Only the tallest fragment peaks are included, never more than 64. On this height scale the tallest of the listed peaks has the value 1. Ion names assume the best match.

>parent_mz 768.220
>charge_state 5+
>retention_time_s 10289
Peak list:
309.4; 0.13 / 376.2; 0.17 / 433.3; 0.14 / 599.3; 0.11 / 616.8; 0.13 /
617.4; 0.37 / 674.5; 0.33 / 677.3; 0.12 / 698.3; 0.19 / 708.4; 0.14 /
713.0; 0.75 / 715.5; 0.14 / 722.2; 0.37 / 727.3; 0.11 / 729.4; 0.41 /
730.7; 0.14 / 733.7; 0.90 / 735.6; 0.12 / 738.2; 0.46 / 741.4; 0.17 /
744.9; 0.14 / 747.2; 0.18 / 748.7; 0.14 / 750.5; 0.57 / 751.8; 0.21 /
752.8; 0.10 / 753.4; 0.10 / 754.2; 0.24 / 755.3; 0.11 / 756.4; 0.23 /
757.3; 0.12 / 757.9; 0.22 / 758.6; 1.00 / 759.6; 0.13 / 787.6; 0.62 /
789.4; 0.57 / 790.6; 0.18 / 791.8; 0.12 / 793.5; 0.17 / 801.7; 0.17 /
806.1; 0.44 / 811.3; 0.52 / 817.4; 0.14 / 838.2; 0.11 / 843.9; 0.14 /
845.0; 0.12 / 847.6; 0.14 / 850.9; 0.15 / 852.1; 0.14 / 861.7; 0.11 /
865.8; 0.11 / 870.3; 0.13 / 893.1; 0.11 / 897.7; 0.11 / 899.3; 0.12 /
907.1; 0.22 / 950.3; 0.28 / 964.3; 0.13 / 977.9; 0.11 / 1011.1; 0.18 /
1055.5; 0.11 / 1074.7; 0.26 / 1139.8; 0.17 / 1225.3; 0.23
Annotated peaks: 309.4 [y4++], 376.2 [y1], 433.3 [y2], 599.3 [y4-H2O], 617.4 [y4], 674.5 [y5], 722.2 [b18+++], 789.4 [y6], 790.6 [y6 M+1], 817.4 [b21+++], 1055.5 [b27+++], 1225.3 [b21++]
Sequence: [TMT6plex]-VIHDNFGIVEGLMTTVHAITATQK[Acetyl]TVDGPSGK[TMT6plex]
Chance of being right: 90%
Mods: a TMT 6/10/11-plex tag on the N-terminus, acetylation on K24 and a TMT 6/10/11-plex tag on K32
Formula: C164[13C]8H280N42[15N]2O52S
Bond coverage: 7 of 31
Taxon: Homo sapiens
Order taken from the database: V1-A18, I19-A21, T22-V26, P29-S30

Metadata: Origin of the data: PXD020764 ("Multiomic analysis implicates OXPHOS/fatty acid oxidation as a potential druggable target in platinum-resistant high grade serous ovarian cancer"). The sample was sourced from Homo sapiens. Cell lysates digested, acetyl-lysine peptides enriched with an antibody, TMT-10plex labelled with a pooled bridge channel, analysed by LC-MS/MS on an Orbitrap Fusion. Recorded for this sample: material: cells; health: high grade serous ovarian cancer; extract: acetyl-lysine peptide enrichment (acetylome); multiplexed conditions: cell line pairs (platinum-sensitive and resistant), carboplatin 8 h, 24 h or vehicle, plus bridge channel. Enzymatic digestion was performed using trypsin. MS instrument: Orbitrap Fusion | fragmentation: CID. MS2 resolution: low (0.5 m/z tolerance).